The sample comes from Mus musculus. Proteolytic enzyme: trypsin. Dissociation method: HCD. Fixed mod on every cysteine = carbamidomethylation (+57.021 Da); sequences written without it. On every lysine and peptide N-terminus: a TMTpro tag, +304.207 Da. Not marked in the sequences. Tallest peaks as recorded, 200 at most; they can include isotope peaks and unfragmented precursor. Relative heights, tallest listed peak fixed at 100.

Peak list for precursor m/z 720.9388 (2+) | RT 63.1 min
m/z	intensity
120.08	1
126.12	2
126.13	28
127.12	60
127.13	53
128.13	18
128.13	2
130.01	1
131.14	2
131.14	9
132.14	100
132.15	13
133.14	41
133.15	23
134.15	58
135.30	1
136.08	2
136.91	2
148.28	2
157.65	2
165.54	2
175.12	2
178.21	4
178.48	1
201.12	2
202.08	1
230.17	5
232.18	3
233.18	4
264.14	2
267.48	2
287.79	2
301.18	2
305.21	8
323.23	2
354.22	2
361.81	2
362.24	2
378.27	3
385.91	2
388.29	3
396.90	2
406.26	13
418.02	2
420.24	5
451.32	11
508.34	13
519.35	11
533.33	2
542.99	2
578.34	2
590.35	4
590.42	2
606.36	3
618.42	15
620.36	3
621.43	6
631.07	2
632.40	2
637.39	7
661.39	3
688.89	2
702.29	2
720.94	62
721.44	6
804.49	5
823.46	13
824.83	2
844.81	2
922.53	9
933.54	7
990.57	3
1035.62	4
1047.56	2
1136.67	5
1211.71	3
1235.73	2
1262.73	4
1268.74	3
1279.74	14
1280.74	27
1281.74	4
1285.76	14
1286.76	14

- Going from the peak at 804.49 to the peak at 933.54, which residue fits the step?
  A difference of 129.05 is observed; it matches glutamate (E), residue mass 129.04.

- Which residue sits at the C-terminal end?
  Residue: lysine (K).

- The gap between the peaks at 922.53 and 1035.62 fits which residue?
  The peaks are 113.09 apart, matching leucine or isoleucine (L/I) with residue mass 113.08.

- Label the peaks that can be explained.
  y(1) (451.32); y(2) (508.34); y(3) (637.39); y(4) (823.46); y(5) (922.53); y(6) (1035.62); b(1) (406.26); b(2) (519.35); b(3) (618.42); b(4) (804.49); b(5) (933.54); y(3)-NH3 (620.36); a(1) (378.27); a(3) (590.42); parent^2 (720.94); intact tag (305.21); reporter (126.12); reporter (126.13); reporter (127.12); reporter (127.13); reporter (128.13); reporter (128.13); reporter (131.14); reporter (131.14); reporter (132.14); reporter (132.15); reporter (133.14); reporter (133.15); reporter (134.15); parent^2 M+1 (721.44)

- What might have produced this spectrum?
  TIVWEGK (99%)

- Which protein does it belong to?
  GDP-mannose 4,6 dehydratase (Gmds, Q8K0C9), residues 295 to 301.

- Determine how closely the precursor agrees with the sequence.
  The deviation from the calculated m/z of 720.9389 is -0.2 ppm.

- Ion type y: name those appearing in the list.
  y1, y2, y3, y4, y5 and y6.

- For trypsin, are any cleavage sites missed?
  No missed cleavages.